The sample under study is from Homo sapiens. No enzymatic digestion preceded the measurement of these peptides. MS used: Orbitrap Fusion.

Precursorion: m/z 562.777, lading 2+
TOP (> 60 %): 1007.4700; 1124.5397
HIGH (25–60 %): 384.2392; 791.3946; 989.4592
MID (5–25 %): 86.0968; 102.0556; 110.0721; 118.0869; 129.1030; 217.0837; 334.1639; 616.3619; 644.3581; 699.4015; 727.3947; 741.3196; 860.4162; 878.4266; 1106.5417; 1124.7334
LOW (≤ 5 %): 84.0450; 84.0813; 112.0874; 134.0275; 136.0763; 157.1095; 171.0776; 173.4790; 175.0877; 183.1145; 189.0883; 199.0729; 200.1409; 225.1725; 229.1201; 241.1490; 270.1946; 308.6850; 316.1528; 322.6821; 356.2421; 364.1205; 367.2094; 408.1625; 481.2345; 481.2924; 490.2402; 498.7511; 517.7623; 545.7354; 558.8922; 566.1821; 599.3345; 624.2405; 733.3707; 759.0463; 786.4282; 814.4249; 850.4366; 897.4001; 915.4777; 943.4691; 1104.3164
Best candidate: NIRPYSM(+15.99)EV
Certainty: 0.60
Could also be: NIRPYSEM(+15.99)V 0.15
The order of two neighbouring residues is in doubt.
Measured neutral mass: 1123.539 Da
Explained peaks, assuming the first:
m/z 84.0450: immonium E-H2O
m/z 86.0968: immonium L/I
m/z 102.0556: immonium E
m/z 112.0874: immonium R-NH3
m/z 118.0869: y1
m/z 136.0763: immonium Y
m/z 200.1409: a2
m/z 229.1201: y2-H2O
m/z 241.1490: b4(2+)
m/z 270.1946: IR internal
m/z 322.6821: b5(2+)
m/z 356.2421: a3
m/z 364.1205: SM(+15.99)E internal
m/z 367.2094: b3-NH3
m/z 384.2392: b3
m/z 481.2924: b4
m/z 616.3619: a5
m/z 624.2405: PYSM(+15.99)E internal
m/z 644.3581: b5
m/z 741.3196: y6
m/z 814.4249: b7-CH4SO
m/z 850.4366: a7
m/z 860.4162: b7-H2O
m/z 878.4266: b7
m/z 943.4691: b8-CH4SO
m/z 989.4592: b8-H2O
m/z 1007.4700: b8